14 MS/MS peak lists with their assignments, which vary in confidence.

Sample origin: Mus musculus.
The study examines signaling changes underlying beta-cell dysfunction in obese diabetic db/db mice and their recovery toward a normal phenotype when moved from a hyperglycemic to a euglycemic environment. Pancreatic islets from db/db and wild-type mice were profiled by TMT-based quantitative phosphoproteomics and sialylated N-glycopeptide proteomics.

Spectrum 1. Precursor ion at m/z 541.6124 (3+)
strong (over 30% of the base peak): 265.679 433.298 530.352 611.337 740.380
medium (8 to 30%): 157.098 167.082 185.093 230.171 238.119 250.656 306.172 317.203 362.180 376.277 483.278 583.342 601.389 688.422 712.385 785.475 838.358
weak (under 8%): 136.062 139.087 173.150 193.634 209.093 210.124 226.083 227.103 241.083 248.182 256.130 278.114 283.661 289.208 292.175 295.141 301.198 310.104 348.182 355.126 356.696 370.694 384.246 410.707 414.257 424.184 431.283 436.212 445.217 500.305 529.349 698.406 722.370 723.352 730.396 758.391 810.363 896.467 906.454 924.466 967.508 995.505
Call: [+229.1629]-SPS[+79.9663]QEPSAPGK[+229.1629]
Confidence: confident, 99%
Explained intensity: 75%
Precursor neutral mass: 1621.815 Da
Explained peaks: 530.352 y3, 433.298 y2, 740.380 b5-H3PO4, 265.679 y3^2, 611.337 b4-H3PO4, 317.203 b1, 167.082 internal-PS-H2O, 230.171 whole tag, 376.277 y1, 483.278 b3-H3PO4, 238.119 internal-PSA-H2O, 601.389 y4, 688.422 y5, 838.358 b5, 785.475 y6, 185.093 internal-PS, 157.098 internal-PS-CO, 289.208 a1, 256.130 internal-PSA, 209.093 internal-EP-H2O, 924.466 b7-H3PO4, 810.363 a5, 995.505 b8-H3PO4, 301.198 y4^2, 436.212 y10^3, 227.103 internal-EP, 414.257 b2

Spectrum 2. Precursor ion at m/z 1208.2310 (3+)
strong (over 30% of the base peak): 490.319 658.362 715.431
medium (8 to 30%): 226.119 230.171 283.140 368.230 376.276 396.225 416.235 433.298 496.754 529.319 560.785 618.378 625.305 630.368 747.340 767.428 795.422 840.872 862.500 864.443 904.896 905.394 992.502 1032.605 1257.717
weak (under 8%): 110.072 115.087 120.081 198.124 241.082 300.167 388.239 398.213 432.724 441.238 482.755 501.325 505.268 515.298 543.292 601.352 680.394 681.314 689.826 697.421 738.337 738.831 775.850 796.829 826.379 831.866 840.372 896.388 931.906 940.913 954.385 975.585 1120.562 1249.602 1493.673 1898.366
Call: [+229.1629]-GELEHS[+79.9663]QQEEDGEEAMVGTPQGLFPQGGK[+229.1629]
Confidence: confident, 99%
Explained intensity: 83%
Precursor neutral mass: 3621.671 Da
Explained peaks: 715.431 y5, 658.362 b4, 490.319 y3, 230.171 whole tag, 862.500 y6, 283.140 internal-PQG, 795.422 b5, 416.235 b2, 226.119 internal-PQ, 529.319 b3, 864.443 b6-H3PO4, 905.394 b14-H3PO4^2 isotope, 376.276 y1, 992.502 b7-H3PO4, 618.378 y4, 496.754 b7-H3PO4^2, 625.305 b9-H3PO4^2, 433.298 y2, 747.340 b11-H3PO4^2, 630.368 a4, 1032.605 y8, 560.785 b8-H3PO4^2, 767.428 a5, 1257.717 y10, 904.896 b14-H3PO4^2, 396.225 internal-PQGL, 689.826 b10-H3PO4^2, 120.081 F immonium, 388.239 a2, 198.124 internal-PQ-CO, 775.850 b12-H3PO4^2, 110.072 H immonium, 432.724 b6-H3PO4^2, 501.325 a3, 601.352 y4-NH3, 1120.562 b8-H3PO4, 840.372 b13-H3PO4^2, 398.213 b5^2, 543.292 internal-PQGLF, 1249.602 b9-H3PO4, 1493.673 b11-H3PO4, 975.585 y7

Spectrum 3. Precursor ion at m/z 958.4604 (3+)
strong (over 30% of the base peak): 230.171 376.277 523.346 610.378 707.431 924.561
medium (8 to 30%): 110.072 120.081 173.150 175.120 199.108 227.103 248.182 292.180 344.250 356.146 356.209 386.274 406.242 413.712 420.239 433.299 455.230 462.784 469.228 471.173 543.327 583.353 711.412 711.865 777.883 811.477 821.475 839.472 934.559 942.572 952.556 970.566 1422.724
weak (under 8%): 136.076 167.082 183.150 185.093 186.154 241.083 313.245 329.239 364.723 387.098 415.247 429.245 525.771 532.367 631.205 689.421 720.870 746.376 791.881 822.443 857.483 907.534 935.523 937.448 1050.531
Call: [+229.1629]-RQS[+79.9663]QQLPEEDC[+57.0215]MQLNPSFK[+229.1629]
Confidence: confident, 99%
Explained intensity: 67%
Precursor neutral mass: 2872.359 Da
Explained peaks: 230.171 whole tag, 707.431 y4, 376.277 y1, 523.346 y2, 610.378 y3, 583.353 b3-H3PO4, 821.475 y5, 711.865 b10-H3PO4^2, 471.173 internal-PEED, 227.103 internal-PE, 469.228 b5^2, 952.556 b6-H3PO4, 420.239 b5-H3PO4^2, 839.472 b5-H3PO4, 356.146 internal-PEE, 199.108 internal-PE-CO, 356.209 b4-H3PO4^2, 386.274 b1, 711.412 b4-H3PO4, 1422.724 b10-H3PO4, 120.081 F immonium, 934.559 y6, 292.180 b3-H3PO4^2, 791.881 b11-H3PO4^2, 631.205 internal-PEEDC[+57.0215], 1050.531 b6, 185.093 internal-PS, 167.082 internal-PS-H2O, 937.448 b5, 689.421 y4-H2O, 525.771 b6^2

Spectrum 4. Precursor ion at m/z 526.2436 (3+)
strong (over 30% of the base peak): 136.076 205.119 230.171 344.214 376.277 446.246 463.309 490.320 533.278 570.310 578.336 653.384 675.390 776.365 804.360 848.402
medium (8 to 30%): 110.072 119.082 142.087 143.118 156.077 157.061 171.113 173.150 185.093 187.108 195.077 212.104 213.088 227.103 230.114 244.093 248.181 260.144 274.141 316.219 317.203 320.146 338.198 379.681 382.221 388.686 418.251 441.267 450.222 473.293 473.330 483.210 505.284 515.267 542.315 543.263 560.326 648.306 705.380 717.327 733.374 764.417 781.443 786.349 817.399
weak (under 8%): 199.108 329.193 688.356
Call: [+229.1629]-SESDS[+79.9663]SPDSK[+229.1629]
Confidence: tentative, 60%
Also possible: [+229.1629]-SESDSS[+79.9663]PDSK[+229.1629] [doubtful, 35%]
The site of the modification is ambiguous.
Precursor neutral mass: 1575.709 Da
Explained peaks for the first candidate: 463.309 y2, 578.336 y3, 230.171 whole tag, 376.277 y1, 446.246 b2, 804.360 b6-H3PO4, 675.390 y4, 533.278 b3, 648.306 b4, 338.198 y4^2, 717.327 b5-H3PO4, 560.326 y3-H2O, 317.203 b1, 515.267 b3-H2O, 418.251 a2, 505.284 a3, 329.193 y4-H2O^2

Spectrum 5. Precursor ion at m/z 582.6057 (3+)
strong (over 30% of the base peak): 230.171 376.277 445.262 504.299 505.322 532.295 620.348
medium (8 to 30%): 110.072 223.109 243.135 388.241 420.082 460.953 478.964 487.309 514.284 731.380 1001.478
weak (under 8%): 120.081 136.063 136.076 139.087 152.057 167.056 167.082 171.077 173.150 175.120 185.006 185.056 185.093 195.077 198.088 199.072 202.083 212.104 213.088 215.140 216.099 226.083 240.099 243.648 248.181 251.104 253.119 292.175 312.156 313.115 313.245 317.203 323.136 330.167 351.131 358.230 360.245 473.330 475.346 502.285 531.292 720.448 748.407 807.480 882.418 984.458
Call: [+229.1629]-SAGSPS[+79.9663]SDQDEK[+229.1629]
Confidence: tentative, 55%
Also possible: [+229.1629]-SAGSPSS[+79.9663]DQDEK[+229.1629] [tentative, 40%]
The site of the modification is ambiguous.
Precursor neutral mass: 1744.795 Da
Explained peaks for the first candidate: 532.295 b4, 230.171 whole tag, 376.277 y1, 445.262 b3, 504.299 a4, 505.322 y2, 620.348 y3, 514.284 b4-H2O, 731.380 y4-NH3, 487.309 y2-H2O, 388.241 b2, 317.203 b1, 748.407 y4, 167.082 internal-SP-H2O, 185.093 internal-SP, 198.088 internal-AGS-H2O, 216.099 internal-AGS, 360.245 a2

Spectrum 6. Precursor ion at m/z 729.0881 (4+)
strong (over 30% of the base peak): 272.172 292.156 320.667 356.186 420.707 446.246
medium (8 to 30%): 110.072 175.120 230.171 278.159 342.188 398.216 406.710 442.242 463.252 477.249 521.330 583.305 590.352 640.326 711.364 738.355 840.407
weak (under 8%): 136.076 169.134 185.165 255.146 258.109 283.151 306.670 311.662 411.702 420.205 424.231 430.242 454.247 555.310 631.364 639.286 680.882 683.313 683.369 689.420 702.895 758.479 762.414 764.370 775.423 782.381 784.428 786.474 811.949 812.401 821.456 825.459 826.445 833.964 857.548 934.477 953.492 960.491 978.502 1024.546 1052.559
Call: [+229.1629]-TDHGAEIVYK[+229.1629]S[+79.9663]PVVS[+79.9663]GDTS[+79.9663]PR
Confidence: fairly confident, 85%
Also possible: [+229.1629]-TDHGAEIVYK[+229.1629]S[+79.9663]PVVS[+79.9663]GDT[+79.9663]SPR [doubtful, 5%]
The site of the modification is ambiguous.
Explained intensity: 70%
Precursor neutral mass: 2912.323 Da
Explained peaks for the first candidate: 420.707 b6^2, 320.667 b4^2, 446.246 b2, 272.172 y2, 356.186 b5^2, 292.156 b3^2, 230.171 whole tag, 840.407 b6, 110.072 H immonium, 521.330 internal-YK[+229.1629], 477.249 b7^2, 175.120 y1, 583.305 b3, 711.364 b5, 640.326 b4, 442.242 y4-H3PO4, 953.492 b7, 136.076 Y immonium, 821.456 b11-H3PO4^2, 411.702 b6-H2O^2, 311.662 b4-H2O^2, 555.310 a3, 255.146 y2-NH3, 1052.559 b8, 812.401 a6, 683.369 a5, 283.151 b3-H2O^2, 258.109 internal-GAE

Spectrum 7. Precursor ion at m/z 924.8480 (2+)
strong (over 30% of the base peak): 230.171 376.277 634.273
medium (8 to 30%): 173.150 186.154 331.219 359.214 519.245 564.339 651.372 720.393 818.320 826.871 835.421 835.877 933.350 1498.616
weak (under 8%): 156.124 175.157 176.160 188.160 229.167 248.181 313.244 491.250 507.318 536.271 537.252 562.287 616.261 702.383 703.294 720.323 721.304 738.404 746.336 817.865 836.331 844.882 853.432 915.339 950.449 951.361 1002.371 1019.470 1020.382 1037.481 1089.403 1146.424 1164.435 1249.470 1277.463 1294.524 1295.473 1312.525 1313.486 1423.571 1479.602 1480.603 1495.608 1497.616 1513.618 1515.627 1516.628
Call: [+229.1629]-EC[+57.0215]DS[+79.9663]DDS[+79.9663]SGMK[+229.1629]
Confidence: leaning, 75%
Also possible: [+229.1629]-EC[+57.0215]DS[+79.9663]DDSS[+79.9663]GMK[+229.1629] [doubtful, 20%]
The site of the modification is ambiguous.
Precursor neutral mass: 1847.681 Da
Explained peaks for the first candidate: 230.171 whole tag, 634.273 b3, 376.277 y1, 359.214 b1, 331.219 a1, 818.320 b5-H3PO4, 835.421 y6-H3PO4, 933.350 b6-H3PO4, 564.339 y3, 651.372 y4, 720.393 y5-H3PO4, 519.245 b2, 507.318 y2, 491.250 a2, 703.294 b4-H3PO4, 950.449 y7-H3PO4, 616.261 b3-H2O

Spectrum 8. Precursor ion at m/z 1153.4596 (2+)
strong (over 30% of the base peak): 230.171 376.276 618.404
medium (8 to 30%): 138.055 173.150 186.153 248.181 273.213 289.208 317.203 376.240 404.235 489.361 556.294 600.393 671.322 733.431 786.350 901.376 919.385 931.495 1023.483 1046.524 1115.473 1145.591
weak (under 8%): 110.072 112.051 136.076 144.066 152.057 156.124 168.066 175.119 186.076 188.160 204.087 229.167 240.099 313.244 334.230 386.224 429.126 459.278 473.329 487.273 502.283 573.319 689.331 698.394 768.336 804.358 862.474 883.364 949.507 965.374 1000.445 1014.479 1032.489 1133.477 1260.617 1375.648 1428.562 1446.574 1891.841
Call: [+229.1629]-SSM[+15.9949]S[+79.9663]DDDVDS[+79.9663]EDELK[+229.1629]
Confidence: fairly confident, 85%
Also possible: [+229.1629]-SS[+79.9663]M[+15.9949]SDDDVDS[+79.9663]EDELK[+229.1629] [doubtful, 10%]
The site of the modification is ambiguous.
Explained intensity: 55%
Precursor neutral mass: 2304.905 Da
Explained peaks for the first candidate: 230.171 whole tag, 376.276 y1, 618.404 y3, 489.361 y2, 317.203 b1, 404.235 b2, 376.240 a2, 289.208 a1, 931.495 y6-H3PO4, 600.393 y3-H2O, 733.431 y4, 1046.524 y7-H3PO4, 1145.591 y8-H3PO4, 1260.617 y9-H3PO4, 487.273 b3-CH4SO, 862.474 y5, 386.224 b2-H2O, 965.374 b7-H3PO4, 1375.648 y10-H3PO4

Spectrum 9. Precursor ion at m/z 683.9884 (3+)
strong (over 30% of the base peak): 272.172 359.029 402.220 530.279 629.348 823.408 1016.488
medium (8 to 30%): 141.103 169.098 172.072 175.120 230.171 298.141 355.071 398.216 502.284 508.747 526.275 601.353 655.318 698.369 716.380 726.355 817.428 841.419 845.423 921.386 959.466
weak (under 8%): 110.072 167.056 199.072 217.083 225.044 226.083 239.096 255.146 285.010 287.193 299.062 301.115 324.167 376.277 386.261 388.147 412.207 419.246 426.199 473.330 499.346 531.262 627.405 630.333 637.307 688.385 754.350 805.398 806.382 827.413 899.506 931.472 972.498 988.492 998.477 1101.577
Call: [+229.1629]-GDQVSQ[+0.9840]NGLPAEQGS[+79.9663]PR
Confidence: fairly confident, 90%
Also possible: [+229.1629]-GDQVSQN[+0.9840]GLPAEQGS[+79.9663]PR [doubtful, 5%]
The site of the modification is ambiguous.
Explained intensity: 75%
Precursor neutral mass: 2048.943 Da
Explained peaks for the first candidate: 823.408 y8-H3PO4, 530.279 b3, 272.172 y2, 629.348 b4, 1016.488 b8, 402.220 b2, 845.423 b6, 959.466 b7, 716.380 b5, 601.353 a4, 726.355 y7-H3PO4, 655.318 y6-H3PO4, 230.171 whole tag, 175.120 y1, 169.098 internal-PA, 141.103 internal-PA-CO, 526.275 y5-H3PO4, 698.369 b5-H2O, 921.386 y8, 398.216 y4-H3PO4, 817.428 a6, 298.141 internal-PAE, 502.284 a3, 172.072 internal-NG, 988.492 a8, 217.083 internal-SQ[+0.9840], 255.146 y2-NH3, 388.147 internal-SQ[+0.9840]NG, 412.207 y8-H3PO4^2, 199.072 internal-SQ[+0.9840]-H2O, 931.472 a7, 287.193 b1, 688.385 a5, 426.199 internal-PAEQ, 827.413 b6-H2O, 998.477 b8-H2O, 301.115 internal-Q[+0.9840]NG

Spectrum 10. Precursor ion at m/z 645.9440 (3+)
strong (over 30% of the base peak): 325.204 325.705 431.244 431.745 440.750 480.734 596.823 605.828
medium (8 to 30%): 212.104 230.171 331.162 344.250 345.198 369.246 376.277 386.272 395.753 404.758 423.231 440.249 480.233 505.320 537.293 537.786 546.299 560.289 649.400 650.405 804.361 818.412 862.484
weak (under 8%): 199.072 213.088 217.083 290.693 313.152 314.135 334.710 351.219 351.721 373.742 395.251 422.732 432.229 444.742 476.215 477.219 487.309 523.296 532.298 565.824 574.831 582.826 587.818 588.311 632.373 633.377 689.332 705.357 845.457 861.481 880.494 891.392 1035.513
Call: unidentified
Precursor neutral mass: 1934.810 Da

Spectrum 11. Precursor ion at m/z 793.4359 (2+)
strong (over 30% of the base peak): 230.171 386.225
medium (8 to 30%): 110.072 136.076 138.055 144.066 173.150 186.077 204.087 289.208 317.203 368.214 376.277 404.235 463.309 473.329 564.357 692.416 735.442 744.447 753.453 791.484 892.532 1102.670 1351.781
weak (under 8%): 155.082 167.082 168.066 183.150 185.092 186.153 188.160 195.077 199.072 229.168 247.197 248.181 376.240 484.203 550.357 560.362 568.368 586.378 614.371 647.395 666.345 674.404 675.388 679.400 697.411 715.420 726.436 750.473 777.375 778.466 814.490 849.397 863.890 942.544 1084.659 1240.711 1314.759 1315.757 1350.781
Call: [+229.1629]-SS[+79.9663]PITVQTSK[+229.1629]
Confidence: confident, 98%
Explained intensity: 53%
Precursor neutral mass: 1584.857 Da
Explained peaks: 230.171 whole tag, 386.225 b2-H3PO4, 376.277 y1, 744.447 precursor-H3PO4^2, 692.416 y4, 564.357 y3, 463.309 y2, 1102.670 y8, 317.203 b1, 892.532 y6, 791.484 y5, 289.208 a1, 484.203 b2, 675.388 y4-NH3, 697.411 b5-H3PO4, 777.375 b5-H2O, 674.404 y4-H2O, 1084.659 y8-H2O

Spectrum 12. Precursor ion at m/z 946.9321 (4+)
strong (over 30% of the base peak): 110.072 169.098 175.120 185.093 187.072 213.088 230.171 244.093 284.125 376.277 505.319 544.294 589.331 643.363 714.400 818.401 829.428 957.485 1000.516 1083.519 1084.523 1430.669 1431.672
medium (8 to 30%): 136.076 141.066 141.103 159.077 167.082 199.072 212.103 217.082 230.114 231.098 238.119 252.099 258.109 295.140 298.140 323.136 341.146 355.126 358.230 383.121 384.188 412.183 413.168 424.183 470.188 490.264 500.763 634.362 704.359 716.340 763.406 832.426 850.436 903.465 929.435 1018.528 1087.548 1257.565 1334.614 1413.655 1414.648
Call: unidentified
Precursor neutral mass: 3783.699 Da

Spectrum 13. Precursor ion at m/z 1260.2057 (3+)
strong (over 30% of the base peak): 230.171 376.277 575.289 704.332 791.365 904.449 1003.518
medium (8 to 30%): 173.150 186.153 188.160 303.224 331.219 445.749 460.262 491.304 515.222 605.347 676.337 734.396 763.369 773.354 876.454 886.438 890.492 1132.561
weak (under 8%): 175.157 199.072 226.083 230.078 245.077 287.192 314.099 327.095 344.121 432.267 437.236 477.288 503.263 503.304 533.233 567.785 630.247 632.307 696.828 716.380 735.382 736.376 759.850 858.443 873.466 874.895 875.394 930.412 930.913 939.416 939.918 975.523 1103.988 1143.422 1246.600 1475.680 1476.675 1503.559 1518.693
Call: [+229.1629]-TEDESLVENNDNVDETEGS[+79.9663]EEEDRENDK[+229.1629]
Confidence: fairly confident, 95%
Explained intensity: 88%
Precursor neutral mass: 3777.595 Da
Explained peaks: 230.171 whole tag, 575.289 b3, 791.365 b5, 904.449 b6, 376.277 y1, 704.332 b4, 1003.518 b7, 876.454 a6, 445.749 y5^2, 773.354 b5-H2O, 763.369 a5, 460.262 b2, 331.219 b1, 886.438 b6-H2O, 1132.561 b8, 676.337 a4, 605.347 y3, 890.492 y5, 303.224 a1, 515.222 internal-DREN, 734.396 y4, 491.304 y2, 939.918 y14-H3PO4^2 isotope, 432.267 a2, 503.263 y6^2, 759.850 y11-H3PO4^2, 975.523 a7, 230.078 internal-ND, 1246.600 b9, 245.077 internal-ED, 344.121 internal-NND, 632.307 y8^2, 567.785 y7^2, 875.394 y13-H3PO4^2 isotope, 873.466 y5-NH3, 939.416 y14-H3PO4^2, 696.828 y9^2, 437.236 y5-NH3^2, 1476.675 b11 isotope, 1475.680 b11, 874.895 y13-H3PO4^2, 1518.693 y11-H3PO4, 716.380 y4-H2O

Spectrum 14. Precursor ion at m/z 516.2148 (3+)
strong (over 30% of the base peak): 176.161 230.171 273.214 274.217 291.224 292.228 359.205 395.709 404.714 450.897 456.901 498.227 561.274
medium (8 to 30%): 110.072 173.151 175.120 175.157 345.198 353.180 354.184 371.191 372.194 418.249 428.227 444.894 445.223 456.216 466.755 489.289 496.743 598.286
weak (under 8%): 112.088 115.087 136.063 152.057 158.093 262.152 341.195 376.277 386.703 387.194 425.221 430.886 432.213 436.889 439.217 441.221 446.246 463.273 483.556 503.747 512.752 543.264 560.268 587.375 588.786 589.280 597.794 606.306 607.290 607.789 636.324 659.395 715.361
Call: [+229.1629]-DTDHS[+79.9663]RS[+79.9663]PSR
Confidence: fairly confident, 95%
Explained intensity: 23%
Precursor neutral mass: 1545.623 Da
Explained peaks: 561.274 b3, 230.171 whole tag, 359.205 y3, 175.120 y1, 110.072 H immonium, 345.198 b1, 418.249 a2, 112.088 R-NH3 immonium, 262.152 y2, 446.246 b2, 543.264 b3-H2O, 341.195 y3-H2O, 483.556 precursor-H3PO4^3, 158.093 y1-NH3